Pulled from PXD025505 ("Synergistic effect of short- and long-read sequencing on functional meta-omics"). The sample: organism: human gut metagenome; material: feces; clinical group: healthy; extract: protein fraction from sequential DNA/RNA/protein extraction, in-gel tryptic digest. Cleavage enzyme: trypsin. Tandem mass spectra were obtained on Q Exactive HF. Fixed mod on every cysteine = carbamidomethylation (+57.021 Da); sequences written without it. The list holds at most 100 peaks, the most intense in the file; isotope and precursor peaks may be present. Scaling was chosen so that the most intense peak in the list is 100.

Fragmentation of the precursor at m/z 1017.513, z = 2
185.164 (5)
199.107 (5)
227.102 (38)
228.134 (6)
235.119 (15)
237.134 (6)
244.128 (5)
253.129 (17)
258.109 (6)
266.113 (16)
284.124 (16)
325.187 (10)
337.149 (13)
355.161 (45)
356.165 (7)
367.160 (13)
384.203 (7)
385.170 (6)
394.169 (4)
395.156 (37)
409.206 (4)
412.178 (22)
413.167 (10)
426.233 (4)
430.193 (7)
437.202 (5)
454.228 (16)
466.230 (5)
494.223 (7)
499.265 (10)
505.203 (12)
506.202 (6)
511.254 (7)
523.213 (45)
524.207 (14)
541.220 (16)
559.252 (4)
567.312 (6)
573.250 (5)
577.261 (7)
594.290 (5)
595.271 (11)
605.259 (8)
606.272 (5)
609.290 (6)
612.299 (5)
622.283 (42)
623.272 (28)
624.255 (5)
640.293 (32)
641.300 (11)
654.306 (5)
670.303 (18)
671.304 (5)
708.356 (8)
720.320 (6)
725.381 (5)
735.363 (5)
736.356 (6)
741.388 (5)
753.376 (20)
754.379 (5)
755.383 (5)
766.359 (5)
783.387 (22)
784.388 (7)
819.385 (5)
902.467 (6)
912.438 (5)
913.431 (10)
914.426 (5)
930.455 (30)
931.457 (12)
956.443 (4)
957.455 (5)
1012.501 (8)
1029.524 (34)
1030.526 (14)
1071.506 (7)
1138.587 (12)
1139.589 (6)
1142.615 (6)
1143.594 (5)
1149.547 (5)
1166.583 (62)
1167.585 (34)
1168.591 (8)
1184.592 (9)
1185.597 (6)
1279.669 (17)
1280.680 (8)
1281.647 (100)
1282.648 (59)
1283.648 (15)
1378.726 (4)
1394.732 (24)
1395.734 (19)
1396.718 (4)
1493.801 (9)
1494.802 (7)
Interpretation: EGPEQVIPINSEELFVHP (prob. 99%)
PTMs: none
Bond coverage: 10 of 17
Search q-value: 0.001
Observed mass: 2033.011 Da
Peptide ends: one end was not made by the enzyme
Residues the ladder does not order: E1-P3, N10-E12, E13-L14, F15-V16, H17-P18
Peak assignments:
199.107  int(PE-28)
227.102  int(PE)
228.134  int(QV)
235.119  y2-18
237.134  int(VH)
253.129  y2
258.109  int(EQ)
266.113  b3-18
284.124  b3
325.187  int(PIN)
337.149  int(PEQ-18)
355.161  int(PEQ)
356.165  int(PEQ) isotope
384.203  int(FVH)
385.170  a4
395.156  b4-18
413.167  b4
454.228  int(PEQV)
499.265  y4
523.213  b5-18
541.220  b5
567.312  int(PEQVI)
612.299  a6
622.283  b6-18
623.272  b6-17
640.293  b6
641.300  b6 isotope
670.303  int(PINSEE)
671.304  int(PINSEE) isotope
725.381  a7
735.363  b7-18
736.356  b7-17
741.388  y6
753.376  b7
754.379  b7 isotope
755.383  b7 2nd isotope
1071.506  y9
1166.583  y10-18
1167.585  y10-18 isotope
1168.591  y10-18 2nd isotope
1184.592  y10
1185.597  y10 isotope
1281.647  y11
1282.648  y11 isotope
1283.648  y11 2nd isotope
1394.732  y12
1395.734  y12 isotope
1493.801  y13
1494.802  y13 isotope